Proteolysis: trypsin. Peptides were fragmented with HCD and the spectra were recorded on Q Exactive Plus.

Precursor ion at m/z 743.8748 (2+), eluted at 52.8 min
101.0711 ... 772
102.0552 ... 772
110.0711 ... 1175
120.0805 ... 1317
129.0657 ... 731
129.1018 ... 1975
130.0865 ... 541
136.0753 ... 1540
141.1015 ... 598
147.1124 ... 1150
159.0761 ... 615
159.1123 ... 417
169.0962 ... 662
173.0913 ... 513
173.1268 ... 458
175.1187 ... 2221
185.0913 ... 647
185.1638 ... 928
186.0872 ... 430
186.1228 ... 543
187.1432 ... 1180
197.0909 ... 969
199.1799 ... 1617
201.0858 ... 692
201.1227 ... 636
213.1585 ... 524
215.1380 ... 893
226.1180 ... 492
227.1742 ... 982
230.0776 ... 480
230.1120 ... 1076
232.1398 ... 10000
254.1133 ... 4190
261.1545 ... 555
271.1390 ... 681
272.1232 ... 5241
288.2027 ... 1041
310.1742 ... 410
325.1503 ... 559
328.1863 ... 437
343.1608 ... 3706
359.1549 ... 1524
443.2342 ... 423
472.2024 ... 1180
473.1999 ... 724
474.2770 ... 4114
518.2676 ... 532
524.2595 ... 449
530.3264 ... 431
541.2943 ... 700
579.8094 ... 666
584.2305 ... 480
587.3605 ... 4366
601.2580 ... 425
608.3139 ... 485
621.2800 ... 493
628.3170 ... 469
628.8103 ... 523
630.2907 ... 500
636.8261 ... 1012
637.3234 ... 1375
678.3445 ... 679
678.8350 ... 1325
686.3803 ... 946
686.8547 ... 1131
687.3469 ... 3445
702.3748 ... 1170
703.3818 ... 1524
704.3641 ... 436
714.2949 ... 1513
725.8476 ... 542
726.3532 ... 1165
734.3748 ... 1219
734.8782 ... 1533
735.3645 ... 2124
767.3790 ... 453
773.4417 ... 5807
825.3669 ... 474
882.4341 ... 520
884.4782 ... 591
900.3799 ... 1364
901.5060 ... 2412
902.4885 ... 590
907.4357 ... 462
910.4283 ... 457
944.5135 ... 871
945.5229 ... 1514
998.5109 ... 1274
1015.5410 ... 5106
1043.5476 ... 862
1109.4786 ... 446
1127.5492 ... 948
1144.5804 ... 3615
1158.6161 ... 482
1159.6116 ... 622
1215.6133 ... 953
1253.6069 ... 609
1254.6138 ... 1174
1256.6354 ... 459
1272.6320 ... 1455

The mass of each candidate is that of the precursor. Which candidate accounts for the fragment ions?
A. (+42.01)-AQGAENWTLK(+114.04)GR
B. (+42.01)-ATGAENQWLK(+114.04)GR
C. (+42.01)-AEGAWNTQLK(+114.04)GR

Candidate B: (+42.01)-ATGAENQWLK(+114.04)GR.

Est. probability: 0.99
Labelled peaks: 101.0711: imm. Q; 102.0552: imm. E; 129.0657: internal GA; 159.0761: internal TG; 173.0913: internal AE-CO; 175.1187: y1; 197.0909: b2-H2O; 201.0858: internal AE; 230.1120: internal TGA; 232.1398: y2; 254.1133: b3-H2O; 272.1232: b3; 325.1503: b4-H2O; 343.1608: b4; 359.1549: internal TGAE; 472.2024: b5; 474.2770: y3; 587.3605: y4; 608.3139: y9++; 636.8261: y10++; 637.3234: y10++ isotope; 678.3445: y11-H2O++; 678.8350: y11-NH3++; 687.3469: y11++; 735.3645: precursor-NH3++; 773.4417: y5; 884.4782: y6-NH3; 900.3799: b8; 901.5060: y6; 998.5109: y7-NH3; 1015.5410: y7; 1127.5492: y8-NH3; 1144.5804: y8; 1215.6133: y9; 1272.6320: y10